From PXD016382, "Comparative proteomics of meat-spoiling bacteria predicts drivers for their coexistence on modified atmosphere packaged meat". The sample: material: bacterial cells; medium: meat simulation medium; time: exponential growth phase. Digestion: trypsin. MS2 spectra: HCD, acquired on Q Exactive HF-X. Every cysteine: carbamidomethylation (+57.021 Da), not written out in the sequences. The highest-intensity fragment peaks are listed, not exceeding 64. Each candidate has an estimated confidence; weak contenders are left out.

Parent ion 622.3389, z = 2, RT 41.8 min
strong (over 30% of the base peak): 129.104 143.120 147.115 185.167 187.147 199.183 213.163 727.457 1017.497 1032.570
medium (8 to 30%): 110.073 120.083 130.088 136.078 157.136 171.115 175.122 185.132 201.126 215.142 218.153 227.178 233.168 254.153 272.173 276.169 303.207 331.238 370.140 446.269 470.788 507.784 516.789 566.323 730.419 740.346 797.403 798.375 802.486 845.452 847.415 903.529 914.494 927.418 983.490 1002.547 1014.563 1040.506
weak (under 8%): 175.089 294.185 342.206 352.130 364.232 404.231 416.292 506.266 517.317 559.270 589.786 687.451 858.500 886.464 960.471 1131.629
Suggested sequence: LIGDDGEQLGVK, probability 0.99
Molecular formula: C53H90N14O20; Monoisotopic mass: 1242.6456 Da; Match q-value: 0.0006; Order not shown by the fragments: G6-Q8, G10-V11
Peak labels: y1-H2O 129.10; y1-NH3 130.09; y1 147.12; a2 199.18; b2 227.18; y3 303.21; y4 416.29; y7 730.42; y8 845.45; y9 960.47; y10 1017.50
Likely co-fragmented peptide: GITINTSHIEYETETR, charge 3, m/z 621.98; its peaks: b2 171.12; y1 175.12; y2 276.17; y4 506.27; y6 798.38; y7 927.42; y8 1040.51